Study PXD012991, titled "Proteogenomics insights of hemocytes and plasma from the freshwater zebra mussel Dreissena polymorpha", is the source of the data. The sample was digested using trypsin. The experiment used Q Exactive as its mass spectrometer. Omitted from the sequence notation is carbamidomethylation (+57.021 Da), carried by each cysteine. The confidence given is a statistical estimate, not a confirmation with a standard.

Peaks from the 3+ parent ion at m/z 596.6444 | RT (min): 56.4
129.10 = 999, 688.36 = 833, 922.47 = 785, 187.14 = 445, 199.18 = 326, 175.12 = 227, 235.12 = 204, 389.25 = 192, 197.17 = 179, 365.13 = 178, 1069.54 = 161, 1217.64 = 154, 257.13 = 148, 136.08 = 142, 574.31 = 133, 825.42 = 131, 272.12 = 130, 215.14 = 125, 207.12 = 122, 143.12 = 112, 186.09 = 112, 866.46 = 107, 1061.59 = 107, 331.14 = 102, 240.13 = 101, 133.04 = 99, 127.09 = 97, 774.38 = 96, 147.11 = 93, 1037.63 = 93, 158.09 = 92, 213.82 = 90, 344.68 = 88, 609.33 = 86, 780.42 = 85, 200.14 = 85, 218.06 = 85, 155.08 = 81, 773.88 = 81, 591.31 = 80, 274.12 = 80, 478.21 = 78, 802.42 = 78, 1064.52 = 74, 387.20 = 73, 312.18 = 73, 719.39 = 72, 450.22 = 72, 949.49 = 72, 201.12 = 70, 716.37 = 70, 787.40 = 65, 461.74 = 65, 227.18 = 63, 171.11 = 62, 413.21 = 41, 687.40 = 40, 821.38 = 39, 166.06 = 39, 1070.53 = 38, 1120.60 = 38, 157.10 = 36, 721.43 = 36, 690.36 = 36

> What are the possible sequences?
1. KIFGCLFPHPSDITR: 0.99

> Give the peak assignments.
imm. C(cam) = 133.04, y1-NH3 = 158.09, y1 = 175.12, internal GCL = 331.14, y6^2 = 344.68, internal FGC = 365.13, b3 = 389.25, y7^2 = 413.21, y8^2 = 461.74, internal IFGC = 478.21, y5 = 591.31, y6 = 688.36, b6 = 719.39, y13^2 = 773.88, y13^2 iso1 = 774.38, y7 = 825.42, b7 = 866.46, y8 = 922.47, y9 = 1069.54

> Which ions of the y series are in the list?
y1, y5, y6, y7, y8, y9 and y13.